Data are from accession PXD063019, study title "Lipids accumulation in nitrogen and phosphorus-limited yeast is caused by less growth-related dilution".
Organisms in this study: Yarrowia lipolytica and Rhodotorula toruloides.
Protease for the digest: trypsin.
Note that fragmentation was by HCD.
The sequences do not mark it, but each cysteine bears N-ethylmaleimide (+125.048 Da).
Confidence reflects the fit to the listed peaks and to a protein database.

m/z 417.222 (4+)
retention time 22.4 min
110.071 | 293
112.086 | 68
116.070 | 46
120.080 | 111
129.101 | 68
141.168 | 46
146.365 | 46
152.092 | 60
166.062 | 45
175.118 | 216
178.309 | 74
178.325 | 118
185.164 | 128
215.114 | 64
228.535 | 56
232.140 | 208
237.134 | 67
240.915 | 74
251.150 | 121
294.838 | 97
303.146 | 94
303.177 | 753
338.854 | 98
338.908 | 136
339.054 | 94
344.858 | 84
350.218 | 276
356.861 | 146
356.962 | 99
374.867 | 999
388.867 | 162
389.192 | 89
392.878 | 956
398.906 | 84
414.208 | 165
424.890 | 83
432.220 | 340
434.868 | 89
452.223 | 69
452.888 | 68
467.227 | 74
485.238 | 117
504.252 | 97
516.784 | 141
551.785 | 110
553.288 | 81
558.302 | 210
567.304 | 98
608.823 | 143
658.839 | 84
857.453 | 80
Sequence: VLHVDNRPTTTEAGR
Confidence in the match: 0.99
Mods: none
Monoisotopic mass: 1664.8594 Da
Intensity explained: 46%
Bonds covered: 9 of 14
Precursor neutral mass: 1664.859 Da
Matched peaks:
y3: 303.18
y4: 432.22
H immonium: 110.07
b3: 350.22
y1: 175.12
b10-H2O++: 558.30
y2: 232.14
y4-H2O: 414.21
b11-H2O++: 608.82
b9++: 516.78
a2: 185.16
internal-LH: 251.15
y13+++: 485.24
y10++: 551.79
b10++: 567.30
y12++: 658.84
b9+++: 344.86
R-NH3 immonium: 112.09
internal-HV: 237.13
y2-NH3: 215.11
y3++: 152.09